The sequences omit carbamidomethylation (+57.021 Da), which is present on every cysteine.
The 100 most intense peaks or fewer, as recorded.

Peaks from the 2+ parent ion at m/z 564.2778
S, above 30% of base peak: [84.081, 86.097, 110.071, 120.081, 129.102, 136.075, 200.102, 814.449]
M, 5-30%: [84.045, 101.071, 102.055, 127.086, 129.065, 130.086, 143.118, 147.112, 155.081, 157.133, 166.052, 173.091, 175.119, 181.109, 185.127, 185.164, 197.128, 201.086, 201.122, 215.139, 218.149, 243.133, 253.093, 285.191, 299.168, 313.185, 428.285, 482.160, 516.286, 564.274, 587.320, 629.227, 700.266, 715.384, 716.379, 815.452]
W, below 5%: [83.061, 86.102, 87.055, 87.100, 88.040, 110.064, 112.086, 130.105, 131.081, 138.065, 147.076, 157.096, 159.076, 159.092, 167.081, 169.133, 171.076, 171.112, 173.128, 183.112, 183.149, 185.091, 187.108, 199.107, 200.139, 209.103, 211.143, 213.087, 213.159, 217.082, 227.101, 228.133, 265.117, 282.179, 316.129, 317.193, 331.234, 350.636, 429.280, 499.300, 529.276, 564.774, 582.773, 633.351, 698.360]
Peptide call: HDDNFAPLAK
How sure: 99%
Calculated monoisotopic mass: 1126.5407 Da; Error: +0.3 ppm; Explained intensity: 45%; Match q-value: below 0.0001; Species: Phaeocystis antarctica; Neutral mass: 1126.541 Da
Annotation: imm(L/I) = 86.097 | imm(H) = 110.071 | y_1-H2O = 129.102 | imm(K-NH3) = 84.081 | imm(F) = 120.081 | y_1 = 147.112 | y_2 = 218.149 | b_6 = 700.266 | y_1-NH3 = 130.086 | y_4 = 428.285 | b_5 = 629.227 | b_2 = 253.093 | y_2-NH3 = 201.122 | b_4 = 482.160 | parent^2+ = 564.274 | int APL = 282.179 | y_1-H2O iso1 = 130.105 | b_6^2+ = 350.636 | y_2-H2O = 200.139 | parent^2+ iso1 = 564.774 | imm(L/I) iso1 = 87.100 | y_3 = 331.234 | imm(N) = 87.055 | imm(D) = 88.040
Likely also present: GAAIVQAAQAAR (2+, m/z 563.82): b_2 = 129.065 | y_1 = 175.119 | b_3 = 200.102 | b_4 = 313.185 | y_3 = 317.193 | y_5 = 516.286 | y_6 = 587.320 | y_7 = 715.384 | y_8 = 814.449

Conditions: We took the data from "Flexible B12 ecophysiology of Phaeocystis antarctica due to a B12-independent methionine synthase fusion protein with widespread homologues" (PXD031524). Organism of origin: Phaeocystis antarctica. The protease used was trypsin. Tandem mass spectra were obtained on Q Exactive.